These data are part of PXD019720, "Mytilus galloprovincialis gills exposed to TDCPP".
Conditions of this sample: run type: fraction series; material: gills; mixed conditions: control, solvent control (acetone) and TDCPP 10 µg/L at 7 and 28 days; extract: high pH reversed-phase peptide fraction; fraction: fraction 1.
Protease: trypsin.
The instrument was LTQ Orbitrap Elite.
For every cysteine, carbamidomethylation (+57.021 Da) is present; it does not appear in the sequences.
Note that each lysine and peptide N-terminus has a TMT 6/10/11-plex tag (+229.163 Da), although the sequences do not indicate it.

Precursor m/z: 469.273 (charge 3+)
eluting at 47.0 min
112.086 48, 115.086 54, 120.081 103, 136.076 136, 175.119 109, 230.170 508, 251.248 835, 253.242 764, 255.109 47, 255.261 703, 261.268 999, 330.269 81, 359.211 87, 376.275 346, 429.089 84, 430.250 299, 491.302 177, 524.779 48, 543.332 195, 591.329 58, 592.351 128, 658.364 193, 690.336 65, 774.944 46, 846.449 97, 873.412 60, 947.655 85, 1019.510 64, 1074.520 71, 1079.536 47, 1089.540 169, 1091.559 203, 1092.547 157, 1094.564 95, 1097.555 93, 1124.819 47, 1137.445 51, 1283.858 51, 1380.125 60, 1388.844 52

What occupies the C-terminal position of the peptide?
Residue: lysine (K).

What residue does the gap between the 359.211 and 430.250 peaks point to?
Taking the difference yields 71.039, in agreement with alanine (A), residue mass 71.037.

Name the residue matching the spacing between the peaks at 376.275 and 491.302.
A difference of 115.027 is observed; it matches aspartate (D), residue mass 115.027.

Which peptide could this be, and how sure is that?
EAIDRTDK (confidence 0.99)

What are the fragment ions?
[(230.170, "intact tag"), (376.275, "y_1"), (430.250, "b_2"), (543.332, "b_3"), (658.364, "b_4"), (491.302, "y_2"), (592.351, "y_3"), (846.449, "y_5-NH3"), (359.211, "b_1"), (112.086, "immonium R-NH3")]

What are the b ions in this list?
b1, b2, b3 and b4.

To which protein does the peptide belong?
Uncharacterized protein (MGAL_10B001404, A0A8B6CWY0), residues 140 to 147.

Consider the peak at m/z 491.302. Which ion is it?
m/z 491.302 is identified as y_2, representing the last 2 residues (DK), charge 1+.

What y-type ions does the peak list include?
y1, y2 and y3.